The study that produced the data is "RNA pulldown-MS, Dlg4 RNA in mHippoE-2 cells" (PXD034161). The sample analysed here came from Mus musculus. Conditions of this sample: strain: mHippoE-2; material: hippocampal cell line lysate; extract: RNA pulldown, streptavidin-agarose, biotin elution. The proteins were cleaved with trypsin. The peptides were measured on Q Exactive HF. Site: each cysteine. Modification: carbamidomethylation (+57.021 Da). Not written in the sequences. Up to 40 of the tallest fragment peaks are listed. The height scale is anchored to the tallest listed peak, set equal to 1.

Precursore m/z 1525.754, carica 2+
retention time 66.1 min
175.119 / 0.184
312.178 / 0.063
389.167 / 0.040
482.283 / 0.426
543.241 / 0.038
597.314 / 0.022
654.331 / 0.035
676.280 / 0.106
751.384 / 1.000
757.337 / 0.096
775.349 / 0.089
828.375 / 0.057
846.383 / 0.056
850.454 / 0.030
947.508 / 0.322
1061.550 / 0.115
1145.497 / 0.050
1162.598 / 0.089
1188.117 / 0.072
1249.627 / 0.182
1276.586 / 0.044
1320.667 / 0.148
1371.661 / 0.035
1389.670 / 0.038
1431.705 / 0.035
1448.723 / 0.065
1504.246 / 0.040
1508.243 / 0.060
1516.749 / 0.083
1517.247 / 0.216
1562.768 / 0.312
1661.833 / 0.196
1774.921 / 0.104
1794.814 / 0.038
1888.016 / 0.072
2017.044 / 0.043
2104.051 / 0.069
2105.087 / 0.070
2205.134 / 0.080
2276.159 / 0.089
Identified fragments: y7 at 751.384, y4 at 482.283, y9 at 947.508, y15 at 1562.768, parent-NH3++ at 1517.247, y16 at 1661.833, y1 at 175.119, y12 at 1249.627, y13 at 1320.667, y10 at 1061.550, b7 at 676.280, y17 at 1774.921, b8-H2O at 757.337, b8 at 775.349, y11 at 1162.598, y22 at 2276.159, parent-H2O++ at 1516.749, y21 at 2205.134, y23++ at 1188.117, y18 at 1888.016, y14 at 1448.723, y2 at 312.178, b9-H2O at 828.375, b9 at 846.383, b12-H2O at 1145.497, b13 at 1276.586, y19 at 2017.044, b4 at 389.167, b14 at 1389.670, b6-H2O at 543.241, b14-H2O at 1371.661, y28++ at 1431.705, y6 at 654.331, y8 at 850.454, y5 at 597.314
Leading candidate: TSAETADVATSELLVNQASTNPVPGDGLHR (0.99)
PTMs: none
Calculated monoisotopic mass: 3049.4952 Da
Intensity explained: 94%
Source protein: Target of EGR1 protein 1 (Toe1, Q9D2E2)
Species: Mus musculus
Stretches of unproven order: T1-S2, A3-E4, T5-D7, T10-S11, G27-L28